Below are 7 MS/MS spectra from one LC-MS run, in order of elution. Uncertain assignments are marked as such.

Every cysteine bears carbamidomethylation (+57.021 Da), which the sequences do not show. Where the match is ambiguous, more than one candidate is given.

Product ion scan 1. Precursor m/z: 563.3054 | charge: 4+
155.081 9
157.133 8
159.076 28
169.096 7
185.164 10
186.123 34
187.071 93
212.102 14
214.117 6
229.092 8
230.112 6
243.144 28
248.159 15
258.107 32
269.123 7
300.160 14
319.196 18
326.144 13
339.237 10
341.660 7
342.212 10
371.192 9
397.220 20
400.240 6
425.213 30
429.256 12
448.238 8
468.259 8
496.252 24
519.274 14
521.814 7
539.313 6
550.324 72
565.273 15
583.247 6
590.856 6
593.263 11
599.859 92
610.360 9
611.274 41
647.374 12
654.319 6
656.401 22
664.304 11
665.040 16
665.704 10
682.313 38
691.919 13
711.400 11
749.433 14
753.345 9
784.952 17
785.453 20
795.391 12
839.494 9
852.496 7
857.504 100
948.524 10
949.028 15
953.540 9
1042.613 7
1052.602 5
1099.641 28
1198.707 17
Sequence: unidentified
Measured neutral mass: 2249.192 Da

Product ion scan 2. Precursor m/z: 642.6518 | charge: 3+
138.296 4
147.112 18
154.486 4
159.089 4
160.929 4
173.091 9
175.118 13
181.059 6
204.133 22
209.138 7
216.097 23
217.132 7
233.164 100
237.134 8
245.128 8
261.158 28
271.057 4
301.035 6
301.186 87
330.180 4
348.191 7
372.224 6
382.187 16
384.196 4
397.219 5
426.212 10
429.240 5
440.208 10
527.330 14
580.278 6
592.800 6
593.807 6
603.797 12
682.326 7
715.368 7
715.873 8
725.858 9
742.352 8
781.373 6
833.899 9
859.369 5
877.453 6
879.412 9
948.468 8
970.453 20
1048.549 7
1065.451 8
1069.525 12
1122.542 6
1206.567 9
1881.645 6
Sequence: unidentified
Measured neutral mass: 1924.934 Da

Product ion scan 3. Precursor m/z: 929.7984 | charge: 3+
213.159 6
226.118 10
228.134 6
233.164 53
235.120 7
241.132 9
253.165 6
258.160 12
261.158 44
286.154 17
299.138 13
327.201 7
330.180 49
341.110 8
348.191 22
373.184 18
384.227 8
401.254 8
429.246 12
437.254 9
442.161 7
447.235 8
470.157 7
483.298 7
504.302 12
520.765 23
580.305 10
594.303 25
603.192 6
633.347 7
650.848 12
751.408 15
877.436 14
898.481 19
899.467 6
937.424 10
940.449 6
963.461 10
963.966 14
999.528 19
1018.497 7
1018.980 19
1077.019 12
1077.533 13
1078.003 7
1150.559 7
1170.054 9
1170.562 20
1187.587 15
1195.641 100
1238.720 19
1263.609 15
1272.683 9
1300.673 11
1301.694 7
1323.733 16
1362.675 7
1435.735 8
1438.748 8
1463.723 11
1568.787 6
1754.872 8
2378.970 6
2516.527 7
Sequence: FLSVWVQGDGEEDKPVTFTNVYVR isolated at M+2
Assignment confidence: 0.95
Close rivals: none in contention
Share of listed intensity explained: 59%
Measured neutral mass: 2786.373 Da (M+2 peak)
Matched peaks: {"228.134": "VQ internal", "233.164": "a2", "258.160": "VW-CO internal", "261.158": "b2", "286.154": "VW internal", "330.180": "b3-H2O", "348.191": "b3", "373.184": "SVW internal", "429.246": "b4-H2O", "437.254": "y3", "633.347": "b5", "751.408": "y6", "877.436": "y15(2+)", "898.481": "y7", "899.467": "b8-H2O", "963.461": "y17(2+)", "963.966": "y17(2+) isotope", "999.528": "y8", "1018.497": "y18-H2O(2+)", "1018.980": "y18-NH3(2+)", "1077.019": "y19(2+)", "1170.054": "y20(2+)", "1170.562": "y20(2+) isotope", "1195.641": "y10", "1323.733": "y11", "1438.748": "y12"}

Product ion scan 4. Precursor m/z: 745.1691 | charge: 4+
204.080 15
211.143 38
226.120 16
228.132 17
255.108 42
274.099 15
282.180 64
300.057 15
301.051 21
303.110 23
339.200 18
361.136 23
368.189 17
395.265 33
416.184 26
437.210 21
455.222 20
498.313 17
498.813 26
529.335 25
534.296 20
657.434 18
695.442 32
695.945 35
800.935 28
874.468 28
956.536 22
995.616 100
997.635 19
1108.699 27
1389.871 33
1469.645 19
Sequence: NASISISSADINTAELPIALPLQKPVSVK isolated at M+1
Assignment confidence: 0.60
Close rivals: none in contention
Measured neutral mass: 2976.647 Da (M+1 peak)
Matched peaks: {"255.108": "b3-H2O", "282.180": "PIA internal", "339.200": "PLQ internal", "361.136": "SSAD internal", "368.189": "b4-H2O", "395.265": "LPIA internal", "455.222": "b5-H2O", "498.313": "y9(2+)", "498.813": "y9(2+) isotope", "529.335": "y5", "657.434": "y6", "695.442": "y13(2+)", "695.945": "y13(2+) isotope", "995.616": "y9", "1108.699": "y10", "1389.871": "y13"}

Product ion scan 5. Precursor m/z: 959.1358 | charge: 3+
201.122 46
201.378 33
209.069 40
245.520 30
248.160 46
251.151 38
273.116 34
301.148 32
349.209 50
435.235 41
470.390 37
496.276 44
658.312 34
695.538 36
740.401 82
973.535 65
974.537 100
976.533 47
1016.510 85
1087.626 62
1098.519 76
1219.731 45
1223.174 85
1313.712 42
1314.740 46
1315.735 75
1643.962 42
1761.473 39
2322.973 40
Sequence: LSVSDTGHGMLPDVQAHIFEPFFTTK isolated at M+1
Assignment confidence: 0.65
Close rivals: LSVSDTGHGMLPDVQ[+0.9840]AHIFEPFFTTK (0.20)
Either deamidation, or the instrument picked a heavier isotope.
Measured neutral mass: 2874.386 Da (M+1 peak)
Matched peaks, assuming the first: {"201.122": "b2", "248.160": "y2", "349.209": "y3", "496.276": "y4", "740.401": "y6", "1016.510": "y8", "1098.519": "b11"}

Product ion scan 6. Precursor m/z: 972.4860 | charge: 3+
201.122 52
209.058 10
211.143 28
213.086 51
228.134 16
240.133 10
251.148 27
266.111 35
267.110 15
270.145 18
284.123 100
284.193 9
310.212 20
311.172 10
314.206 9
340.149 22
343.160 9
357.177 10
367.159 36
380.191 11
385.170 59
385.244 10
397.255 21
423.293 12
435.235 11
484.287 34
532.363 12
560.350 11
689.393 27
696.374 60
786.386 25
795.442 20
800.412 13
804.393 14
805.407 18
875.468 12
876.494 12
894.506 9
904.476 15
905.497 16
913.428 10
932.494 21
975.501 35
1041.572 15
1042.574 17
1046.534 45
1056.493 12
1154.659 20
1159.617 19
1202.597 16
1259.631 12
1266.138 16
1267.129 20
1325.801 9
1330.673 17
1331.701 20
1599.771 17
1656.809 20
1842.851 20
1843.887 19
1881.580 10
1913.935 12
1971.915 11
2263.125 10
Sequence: DPATPLVIHEWGPGN[+0.9840]GNLAACFLSHLK
Assignment confidence: 0.95
Close rivals: none in contention
Share of listed intensity explained: 61%
Measured neutral mass: 2914.436 Da
Matched peaks: {"201.122": "LS internal", "211.143": "PL internal", "213.086": "b2", "228.134": "NL internal", "251.148": "IH internal", "266.111": "b3-H2O", "270.145": "PAT internal", "284.123": "b3", "310.212": "PLV internal", "357.177": "a4", "367.159": "b4-H2O", "380.191": "IHE internal", "385.170": "b4", "397.255": "y3", "423.293": "PLVI internal", "484.287": "y4", "560.350": "PLVIH internal", "689.393": "PLVIHE internal", "800.412": "y15(2+)", "904.476": "y7", "913.428": "y17-NH3(2+)", "975.501": "y8", "1046.534": "y9", "1159.617": "y10", "1259.631": "b11", "1266.138": "y23(2+)", "1330.673": "y12", "1599.771": "y15", "1656.809": "y16", "1842.851": "y17", "1971.915": "y18"}

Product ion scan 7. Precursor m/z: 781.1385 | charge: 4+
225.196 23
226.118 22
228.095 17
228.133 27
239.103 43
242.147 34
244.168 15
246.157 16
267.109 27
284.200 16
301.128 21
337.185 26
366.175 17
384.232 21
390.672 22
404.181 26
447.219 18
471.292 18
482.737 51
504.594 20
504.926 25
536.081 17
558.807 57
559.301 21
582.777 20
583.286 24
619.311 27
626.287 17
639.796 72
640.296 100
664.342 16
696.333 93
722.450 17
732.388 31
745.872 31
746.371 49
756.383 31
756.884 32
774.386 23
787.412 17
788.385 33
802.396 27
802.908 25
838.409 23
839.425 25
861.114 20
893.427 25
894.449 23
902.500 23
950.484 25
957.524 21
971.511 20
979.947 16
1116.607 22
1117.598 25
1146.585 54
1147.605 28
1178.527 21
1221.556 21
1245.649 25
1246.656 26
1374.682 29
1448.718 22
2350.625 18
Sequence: N[+0.9840]GTGPDFREFVLIYHEVGDEAFRPLNK
Assignment confidence: 0.40
Close rivals: none in contention
Measured neutral mass: 3120.525 Da
Matched peaks: {"471.292": "y4", "504.594": "y13(3+)", "504.926": "y13(3+) isotope", "583.286": "b15(3+)", "756.383": "y13(2+)", "756.884": "y13(2+) isotope", "894.449": "y15(2+)", "957.524": "y8-NH3", "1146.585": "y10", "1221.556": "b11", "1245.649": "y11", "1246.656": "y11 isotope", "1374.682": "y12"}

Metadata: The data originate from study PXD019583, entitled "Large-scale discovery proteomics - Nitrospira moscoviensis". The sample comes from Nitrospira moscoviensis. Experimental condition: run type: fraction series; strain: M-1; genome: NZ_CP011801.1; material: cells; medium: NOB mineral salts medium with nitrite; setting: membrane bioreactor, steady state; extract: soluble protein fraction, high pH reversed-phase fractionated; fraction: high pH fraction 7. Proteolysis: trypsin. The spectra were recorded on Q Exactive.